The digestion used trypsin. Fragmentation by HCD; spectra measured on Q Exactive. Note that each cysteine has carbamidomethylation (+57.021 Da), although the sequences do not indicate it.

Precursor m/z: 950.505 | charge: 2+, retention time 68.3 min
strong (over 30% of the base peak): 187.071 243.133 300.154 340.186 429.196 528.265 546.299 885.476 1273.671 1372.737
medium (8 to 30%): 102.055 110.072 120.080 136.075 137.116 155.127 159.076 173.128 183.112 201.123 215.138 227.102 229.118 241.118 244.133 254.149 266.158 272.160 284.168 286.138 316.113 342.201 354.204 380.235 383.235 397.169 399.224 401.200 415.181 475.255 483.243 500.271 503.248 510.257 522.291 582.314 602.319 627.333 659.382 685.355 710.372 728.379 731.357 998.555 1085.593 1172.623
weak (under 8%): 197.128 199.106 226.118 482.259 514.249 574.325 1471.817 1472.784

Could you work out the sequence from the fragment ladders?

With a charge of 2+, the precursor at m/z 950.505 amounts to 1898.995 Da as a neutral molecule.

y ions read from the C-terminal end; the starting point is water plus a proton (19.018):
y1 155.127: +136.109 = K(+8.01)
y2 284.168: +129.041 = E
y3 383.235: +99.067 = V
y4 546.299: +163.064 = Y
y5 659.382: +113.083 = L/I
y7 885.476: +226.094 = maybe E + P; order not shown
y8 998.555: +113.079 = L/I
y9 1085.593: +87.038 = S
y10 1172.623: +87.030 = S
y11 1273.671: +101.048 = T
y12 1372.737: +99.066 = V
y13 1471.817: +99.080 = V
Mass difference, last y ion to MH+: 428.19 = a gap (residues unknown)

b ions: N-terminus first, starting mass one proton (1.007):
b? 187.071: +186.064 = maybe W, or A + D, or E + G; order not shown
b? 300.154: +113.083 = L/I
b? 429.196: +129.042 = E
b? 528.265: +99.069 = V
b? 627.333: +99.068 = V
b? 728.379: +101.046 = T

Together the steps give [gap 186.064]LEVVTSSL[gap 226.094]LYVEK[+8.0142], with each open stretch written as its mass. L stands for leucine or isoleucine, which have the same mass.

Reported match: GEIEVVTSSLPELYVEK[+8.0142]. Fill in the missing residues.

GE accounts for the 186.064 gap (calc. 186.064).
PE accounts for the 226.094 gap (calc. 226.095).
Peptide mass: 1898.997 Da (calculated).

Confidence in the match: 99%
Annotation: [(102.055, "Imm-E"), (136.075, "Imm-Y"), (137.116, "y1-H2O"), (155.127, "y1"), (159.076, "a2"), (173.128, "int VT-CO"), (183.112, "int VT-H2O"), (187.071, "b2"), (199.106, "int PE-CO"), (201.123, "int VT"), (215.138, "int EI-CO"), (227.102, "int PE"), (229.118, "int EV"), (243.133, "int EI"), (266.158, "y2-H2O"), (272.160, "a3"), (284.168, "y2"), (300.154, "b3"), (340.186, "int LPE"), (342.201, "int IEV"), (383.235, "y3"), (401.200, "a4"), (429.196, "b4"), (500.271, "a5"), (503.248, "int PELY"), (510.257, "b5-H2O"), (528.265, "b5"), (546.299, "y4"), (602.319, "int PELYV"), (627.333, "b6"), (659.382, "y5"), (710.372, "b7-H2O"), (728.379, "b7"), (731.357, "int PELYVE"), (885.476, "y7"), (998.555, "y8"), (1085.593, "y9"), (1172.623, "y10"), (1273.671, "y11"), (1372.737, "y12"), (1471.817, "y13")]